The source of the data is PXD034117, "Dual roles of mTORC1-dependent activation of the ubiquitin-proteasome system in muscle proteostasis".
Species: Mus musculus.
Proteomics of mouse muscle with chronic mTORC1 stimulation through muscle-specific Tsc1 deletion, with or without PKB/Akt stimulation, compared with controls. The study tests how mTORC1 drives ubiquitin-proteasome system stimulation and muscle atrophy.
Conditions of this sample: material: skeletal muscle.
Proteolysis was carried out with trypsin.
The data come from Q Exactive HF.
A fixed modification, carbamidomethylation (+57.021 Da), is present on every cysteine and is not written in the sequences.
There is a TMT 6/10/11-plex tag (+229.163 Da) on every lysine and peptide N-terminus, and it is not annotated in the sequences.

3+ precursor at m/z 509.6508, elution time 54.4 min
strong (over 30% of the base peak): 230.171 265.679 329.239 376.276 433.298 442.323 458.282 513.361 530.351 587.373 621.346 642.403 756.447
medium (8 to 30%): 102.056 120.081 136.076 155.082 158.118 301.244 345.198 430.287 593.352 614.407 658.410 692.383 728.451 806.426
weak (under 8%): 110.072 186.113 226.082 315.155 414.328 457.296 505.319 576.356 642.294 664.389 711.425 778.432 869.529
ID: VLAENLAGPGK (99%)
Mods: only the fixed ones
Theoretical neutral mass: 1525.9234 Da
Precursor mass error: +4.7 ppm
Cleavages seen: 10 of 10
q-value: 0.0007
Protein match: Titin (Ttn, A2ASS6)
Protein positions: 15746-15756
Protein's organism: Mus musculus
Order not fixed by the main ion series: none
Ions assigned: 376.276 y1, 433.298 y2, 530.351 y3, 265.679 y3²⁺, 587.373 y4, 658.410 y5, 329.239 b1, 442.323 b2, 513.361 b3, 642.403 b4, 756.447 b5, 869.529 b6, 301.244 a1, 414.328 a2, 614.407 a4, 728.451 a5, 155.082 int(GP), 102.056 imm(E), 230.171 whole tag